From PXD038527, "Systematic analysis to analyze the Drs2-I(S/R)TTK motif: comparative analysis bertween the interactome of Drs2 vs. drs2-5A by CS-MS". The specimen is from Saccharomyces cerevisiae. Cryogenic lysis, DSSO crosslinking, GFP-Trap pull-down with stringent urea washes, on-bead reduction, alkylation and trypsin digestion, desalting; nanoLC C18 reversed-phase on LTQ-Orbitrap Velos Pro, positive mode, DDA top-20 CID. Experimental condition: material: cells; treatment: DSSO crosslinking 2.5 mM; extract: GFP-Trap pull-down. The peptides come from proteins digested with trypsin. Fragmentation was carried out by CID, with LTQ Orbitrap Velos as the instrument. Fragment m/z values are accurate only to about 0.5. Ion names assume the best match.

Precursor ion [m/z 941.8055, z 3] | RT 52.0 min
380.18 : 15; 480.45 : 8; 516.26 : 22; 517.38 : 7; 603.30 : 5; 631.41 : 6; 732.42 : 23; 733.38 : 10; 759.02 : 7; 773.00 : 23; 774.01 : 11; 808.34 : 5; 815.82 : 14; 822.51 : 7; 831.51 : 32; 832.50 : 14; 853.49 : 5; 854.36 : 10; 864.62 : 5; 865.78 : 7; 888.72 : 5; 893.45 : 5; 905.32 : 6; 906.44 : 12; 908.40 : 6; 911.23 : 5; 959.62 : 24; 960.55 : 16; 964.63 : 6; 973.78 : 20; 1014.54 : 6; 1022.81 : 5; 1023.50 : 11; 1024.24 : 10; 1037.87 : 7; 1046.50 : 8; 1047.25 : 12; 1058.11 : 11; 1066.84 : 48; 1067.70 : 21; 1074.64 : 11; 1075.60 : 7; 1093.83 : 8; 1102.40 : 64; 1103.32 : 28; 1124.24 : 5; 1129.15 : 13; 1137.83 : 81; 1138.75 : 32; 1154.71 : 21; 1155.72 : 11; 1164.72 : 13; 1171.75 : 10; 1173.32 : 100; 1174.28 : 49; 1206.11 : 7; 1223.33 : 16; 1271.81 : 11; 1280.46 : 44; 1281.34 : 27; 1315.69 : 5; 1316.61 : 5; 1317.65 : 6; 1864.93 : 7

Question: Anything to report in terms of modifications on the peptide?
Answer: None to report.

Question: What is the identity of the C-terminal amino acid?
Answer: Arginine, R.

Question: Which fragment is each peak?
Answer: 1173.32: y21^2, 1137.83: y20^2, 1102.40: y19^2, 1066.84: y18^2, 1280.46: y23^2, 831.51: y7, 959.62: y8, 732.42: y6, 516.26: y4, 1154.71: b21^2, 973.78: y16^2, 960.55: y8+i, 380.18: b3, 815.82: y22^3, 832.50: y7+i, 1023.50: y17^2, 1074.64: y9, 733.38: y6+i, 1046.50: b19^2, 480.45: y8^2, 759.02: y20^3, 1864.93: b17, 517.38: y4+i, 964.63: y16-18^2, 631.41: y5, 908.40: y24^3, 603.30: b6-18

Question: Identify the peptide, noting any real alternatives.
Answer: TYDVAAASVTNREEELDKVTDVIER
Est. probability: 0.99

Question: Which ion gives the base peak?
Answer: You are looking at y21^2 at m/z 1173.32, which corresponds to the last 21 residues (AAASVTNREEELDKVTDVIER), charge 2+.

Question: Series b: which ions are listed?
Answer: b3, b17, b19 and b21.

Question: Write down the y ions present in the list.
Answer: y4, y5, y6, y7, y8, y9, y16, y17, y18, y19, y20, y21, y22, y23 and y24.